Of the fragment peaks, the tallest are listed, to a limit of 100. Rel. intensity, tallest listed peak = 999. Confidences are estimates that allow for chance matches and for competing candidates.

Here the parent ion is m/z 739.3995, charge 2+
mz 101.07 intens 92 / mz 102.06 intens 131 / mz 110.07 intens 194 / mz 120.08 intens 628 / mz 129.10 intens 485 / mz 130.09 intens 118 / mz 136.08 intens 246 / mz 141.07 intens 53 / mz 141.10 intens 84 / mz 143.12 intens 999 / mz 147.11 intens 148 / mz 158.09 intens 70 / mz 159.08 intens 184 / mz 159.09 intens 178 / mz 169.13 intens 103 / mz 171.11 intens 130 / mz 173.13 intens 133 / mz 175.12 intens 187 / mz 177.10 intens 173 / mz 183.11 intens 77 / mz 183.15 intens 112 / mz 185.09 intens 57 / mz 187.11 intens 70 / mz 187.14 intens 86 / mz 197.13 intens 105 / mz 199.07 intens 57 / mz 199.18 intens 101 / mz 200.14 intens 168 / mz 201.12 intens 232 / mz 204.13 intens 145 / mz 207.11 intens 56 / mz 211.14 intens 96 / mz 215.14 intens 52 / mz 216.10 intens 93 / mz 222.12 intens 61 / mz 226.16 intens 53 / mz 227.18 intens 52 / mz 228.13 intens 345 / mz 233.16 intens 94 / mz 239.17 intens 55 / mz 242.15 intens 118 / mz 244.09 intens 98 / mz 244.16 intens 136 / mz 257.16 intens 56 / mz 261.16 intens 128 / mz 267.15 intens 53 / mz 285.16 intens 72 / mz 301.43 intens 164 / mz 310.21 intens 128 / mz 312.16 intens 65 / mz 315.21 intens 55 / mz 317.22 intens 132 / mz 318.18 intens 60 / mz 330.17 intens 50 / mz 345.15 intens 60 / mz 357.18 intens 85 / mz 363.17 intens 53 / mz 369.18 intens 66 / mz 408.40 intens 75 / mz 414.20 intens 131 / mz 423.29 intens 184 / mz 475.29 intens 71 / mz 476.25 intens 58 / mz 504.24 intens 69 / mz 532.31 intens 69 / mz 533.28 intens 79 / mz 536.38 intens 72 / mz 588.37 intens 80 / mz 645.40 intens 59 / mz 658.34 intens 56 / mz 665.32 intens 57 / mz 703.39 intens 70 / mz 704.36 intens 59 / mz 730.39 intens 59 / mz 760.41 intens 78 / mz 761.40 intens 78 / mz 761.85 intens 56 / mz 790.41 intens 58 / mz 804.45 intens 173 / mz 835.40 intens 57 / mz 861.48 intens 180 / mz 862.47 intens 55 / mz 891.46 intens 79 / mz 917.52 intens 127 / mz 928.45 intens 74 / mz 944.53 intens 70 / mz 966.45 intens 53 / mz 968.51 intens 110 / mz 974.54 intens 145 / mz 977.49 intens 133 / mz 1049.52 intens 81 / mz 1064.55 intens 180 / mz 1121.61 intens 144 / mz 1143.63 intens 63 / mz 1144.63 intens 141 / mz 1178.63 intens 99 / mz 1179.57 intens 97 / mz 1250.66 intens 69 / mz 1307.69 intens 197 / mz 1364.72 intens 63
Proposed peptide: [+57.0215]-IGEGFLTDLSQLK
Posterior probability: 0.70
Other candidates: something unlisted, probability 0.30
Neutral mass: 1476.784 Da
Labelled peaks: imm(Q) (101.07); imm(E) (102.06); imm(F) (120.08); y1-18 (129.10); y1-17 (130.09); a1 (143.12); y1 (147.11); b1 (171.11); a2 (200.14); b2 (228.13); internal GEG (244.09); internal LTD-18 (312.16); internal GFL (318.18); internal LTD (330.17); b3 (357.18); b4 (414.20); y4 (475.29); y5 (588.37); y6 (703.39); prec-18^2+ (730.39); y7 (804.45); y8 (917.52); y10 (1121.61); y11 (1250.66); y12 (1307.69)

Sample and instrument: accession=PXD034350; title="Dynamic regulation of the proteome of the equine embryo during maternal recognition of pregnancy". Taxon: Equus caballus. Recorded for this sample: material: embryo (conceptus). Proteins were subjected to digestion with trypsin. The mass spectrometer used was Q Exactive HF, with HCD as the fragmentation method.